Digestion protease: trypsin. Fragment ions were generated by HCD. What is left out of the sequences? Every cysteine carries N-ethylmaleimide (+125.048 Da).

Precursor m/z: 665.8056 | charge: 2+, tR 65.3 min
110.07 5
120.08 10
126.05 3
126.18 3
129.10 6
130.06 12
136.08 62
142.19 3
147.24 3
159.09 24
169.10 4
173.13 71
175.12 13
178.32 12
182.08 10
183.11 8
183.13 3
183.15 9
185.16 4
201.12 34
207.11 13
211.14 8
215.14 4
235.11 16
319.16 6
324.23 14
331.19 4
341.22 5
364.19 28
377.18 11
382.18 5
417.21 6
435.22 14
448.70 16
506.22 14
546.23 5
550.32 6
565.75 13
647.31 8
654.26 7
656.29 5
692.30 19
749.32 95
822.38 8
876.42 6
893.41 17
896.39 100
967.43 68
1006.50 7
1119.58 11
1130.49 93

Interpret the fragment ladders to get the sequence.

For the precursor at m/z 665.8056 in charge state 2+, the neutral mass is 1329.597 Da.

Reading from the C-terminal end, the y series starts at water plus a proton (19.018):
y1 175.12: +156.10 = R
y3 377.18: +202.06 = maybe A + M, or D + S; order not shown
y4 506.22: +129.04 = E
y5 692.30: +186.08 = W
y6 749.32: +57.02 = G
y7 896.39: +147.07 = F
y8 967.43: +71.04 = A
y9 1130.49: +163.06 = Y
Last y ion to whole peptide (MH+): 200.11 = maybe L/I + S, or T + V; order not shown

b ladder from the N-terminus, baseline proton = 1.007:
b2 201.12: +200.11 = maybe L/I + S, or T + V; order not shown
b3 364.19: +163.07 = Y
b4 435.22: +71.03 = A

Combined: [200.11]YAFGWE[202.06]R. These steps give only the mass of each gap.

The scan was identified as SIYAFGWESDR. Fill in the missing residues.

The gap of 200.11 is SI, calculated 200.116.
The gap of 202.06 is SD, calculated 202.059.
Its calculated mass is 1329.599 Da, and the precursor gives 1329.597.

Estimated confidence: confident, 99%
Annotated peaks: {"y1": 175.12, "y3": 377.18, "y4": 506.22, "y5": 692.30, "y6": 749.32, "y7": 896.39, "y7 2+": 448.70, "y8": 967.43, "y9": 1130.49, "y9 2+": 565.75, "b2": 201.12, "b3": 364.19, "b4": 435.22, "b2-H2O": 183.11, "b4-H2O": 417.21, "a2": 173.13, "internal YA-CO": 207.11, "internal YA": 235.11, "internal YAF": 382.18, "imm(F)": 120.08, "imm(Y)": 136.08, "imm(W)": 159.09}